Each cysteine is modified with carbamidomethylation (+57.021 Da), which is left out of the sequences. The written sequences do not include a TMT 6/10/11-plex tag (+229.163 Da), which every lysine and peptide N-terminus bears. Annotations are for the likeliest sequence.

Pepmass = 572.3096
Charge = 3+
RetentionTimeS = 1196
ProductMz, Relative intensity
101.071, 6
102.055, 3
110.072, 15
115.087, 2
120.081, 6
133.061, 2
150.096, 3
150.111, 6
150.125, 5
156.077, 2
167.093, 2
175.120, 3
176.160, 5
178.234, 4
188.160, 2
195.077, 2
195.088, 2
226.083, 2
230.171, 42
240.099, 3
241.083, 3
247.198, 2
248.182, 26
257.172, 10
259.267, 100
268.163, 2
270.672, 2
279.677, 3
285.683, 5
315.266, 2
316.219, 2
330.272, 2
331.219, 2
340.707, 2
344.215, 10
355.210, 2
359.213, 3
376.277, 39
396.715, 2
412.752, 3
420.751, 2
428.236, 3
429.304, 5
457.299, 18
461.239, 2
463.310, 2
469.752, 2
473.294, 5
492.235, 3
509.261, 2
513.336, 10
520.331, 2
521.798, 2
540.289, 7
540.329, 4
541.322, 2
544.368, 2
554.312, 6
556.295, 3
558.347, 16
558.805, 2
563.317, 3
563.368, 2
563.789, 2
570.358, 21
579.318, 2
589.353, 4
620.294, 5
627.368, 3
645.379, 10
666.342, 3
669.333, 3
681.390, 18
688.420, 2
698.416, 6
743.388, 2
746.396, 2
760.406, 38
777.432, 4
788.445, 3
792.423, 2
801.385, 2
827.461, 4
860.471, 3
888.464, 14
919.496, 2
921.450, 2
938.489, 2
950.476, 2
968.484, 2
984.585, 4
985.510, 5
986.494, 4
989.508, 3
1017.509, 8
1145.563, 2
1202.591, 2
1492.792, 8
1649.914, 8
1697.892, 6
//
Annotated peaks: 376.277 y1, 513.336 y2, 257.172 y2²⁺, 570.358 y3, 285.683 y3²⁺, 698.416 y4, 827.461 y5, 344.215 b1, 457.299 b2, 558.347 b3, 645.379 b4, 760.406 b5, 888.464 b6, 1017.509 b7, 1145.563 b8, 1202.591 b9, 681.390 y4-NH3, 938.489 y6-NH3, 469.752 y6-NH3²⁺, 541.322 b3-NH3, 627.368 b4-H2O, 316.219 a1, 429.304 a2, 860.471 a6, 989.508 a7, 167.093 internal GH-CO, 195.088 internal GH, 101.071 Q immonium, 102.055 E immonium, 110.072 H immonium, 230.171 tag ion
Proposed sequence: NITSDQEQGHK, probability 0.99
Theoretical neutral mass: 1713.9052 Da | Precursor error: +1.1 ppm | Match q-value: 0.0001 | Organism: Bacillus subtilis | Order taken from the database: none

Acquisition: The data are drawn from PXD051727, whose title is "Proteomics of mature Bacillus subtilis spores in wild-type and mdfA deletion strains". The biological source of the sample is Bacillus subtilis PY79. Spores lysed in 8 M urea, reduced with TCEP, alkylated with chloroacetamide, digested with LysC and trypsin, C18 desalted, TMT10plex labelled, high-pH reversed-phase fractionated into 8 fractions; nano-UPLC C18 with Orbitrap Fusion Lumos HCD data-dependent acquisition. Sample conditions: strain: PY79; material: mature spores; extract: high pH reversed-phase peptide fraction; fraction: 4. Proteolysis: trypsin.